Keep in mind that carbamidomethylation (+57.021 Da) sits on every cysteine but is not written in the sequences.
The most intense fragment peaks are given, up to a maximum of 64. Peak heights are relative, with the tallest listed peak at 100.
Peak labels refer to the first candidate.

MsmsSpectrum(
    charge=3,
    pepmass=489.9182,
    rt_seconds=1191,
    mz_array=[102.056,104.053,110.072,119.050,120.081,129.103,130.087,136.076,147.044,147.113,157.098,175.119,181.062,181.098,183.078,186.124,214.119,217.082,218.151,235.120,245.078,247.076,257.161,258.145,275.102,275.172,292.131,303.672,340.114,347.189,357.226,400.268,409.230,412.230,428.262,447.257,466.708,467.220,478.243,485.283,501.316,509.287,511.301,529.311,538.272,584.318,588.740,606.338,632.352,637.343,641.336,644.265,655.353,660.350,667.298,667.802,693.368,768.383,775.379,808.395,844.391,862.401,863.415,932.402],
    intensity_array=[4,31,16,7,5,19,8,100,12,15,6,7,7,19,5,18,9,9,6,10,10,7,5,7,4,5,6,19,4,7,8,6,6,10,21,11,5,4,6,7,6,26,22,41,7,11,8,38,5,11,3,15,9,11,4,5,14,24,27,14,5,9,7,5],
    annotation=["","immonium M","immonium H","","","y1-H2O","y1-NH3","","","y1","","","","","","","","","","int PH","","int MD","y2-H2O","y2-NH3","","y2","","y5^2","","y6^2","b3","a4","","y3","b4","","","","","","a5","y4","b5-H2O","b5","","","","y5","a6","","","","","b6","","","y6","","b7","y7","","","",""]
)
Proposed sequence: RSLATMDSPPHQK (prob. 99%)
Mods: none | Calculated monoisotopic mass: 1466.7300 Da | Intensity explained: 50%

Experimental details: Sample from Homo sapiens. The sample: treatment: SP1 motif DNA; method: label-free; digestion: trypsin and LysC. enzyme=trypsin. How were the ions fragmented? By HCD.